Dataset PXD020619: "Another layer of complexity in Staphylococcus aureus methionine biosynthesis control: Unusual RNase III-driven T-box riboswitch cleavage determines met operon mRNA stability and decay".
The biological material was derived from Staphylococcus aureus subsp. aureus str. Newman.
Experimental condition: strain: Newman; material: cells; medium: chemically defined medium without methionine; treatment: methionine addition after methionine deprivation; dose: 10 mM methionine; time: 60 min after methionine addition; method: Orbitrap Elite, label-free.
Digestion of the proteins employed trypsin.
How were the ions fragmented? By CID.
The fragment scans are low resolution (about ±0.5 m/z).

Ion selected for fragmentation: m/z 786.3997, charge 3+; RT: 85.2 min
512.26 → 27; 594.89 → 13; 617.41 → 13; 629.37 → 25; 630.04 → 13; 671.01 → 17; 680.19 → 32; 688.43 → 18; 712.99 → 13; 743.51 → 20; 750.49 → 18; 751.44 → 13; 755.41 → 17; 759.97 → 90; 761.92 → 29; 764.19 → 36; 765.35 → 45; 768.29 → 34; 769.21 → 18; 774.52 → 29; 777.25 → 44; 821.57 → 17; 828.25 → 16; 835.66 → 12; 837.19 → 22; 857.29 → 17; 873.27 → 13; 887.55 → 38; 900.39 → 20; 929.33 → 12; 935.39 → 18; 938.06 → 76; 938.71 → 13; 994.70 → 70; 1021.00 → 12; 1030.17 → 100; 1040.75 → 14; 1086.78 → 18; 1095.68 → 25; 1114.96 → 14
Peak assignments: y(6) 617.41, y(7) +A 688.43, y(11)^2 594.89, y(15)^2 837.19, y(16)^2 +T 887.55, y(17)^2 +T 938.06, y(18)^2 +L 994.70, y(19)^2 +A 1030.17, y(20)^2 +L 1086.78, y(21)^2 +G 1114.96, b(10) 1040.75, b(15)^2 835.66
Best hit: (+57.02)-AGLALTTNQLESHYLAGGNVDR (70%) or other (30%)
Precursor neutral mass: 2356.177 Da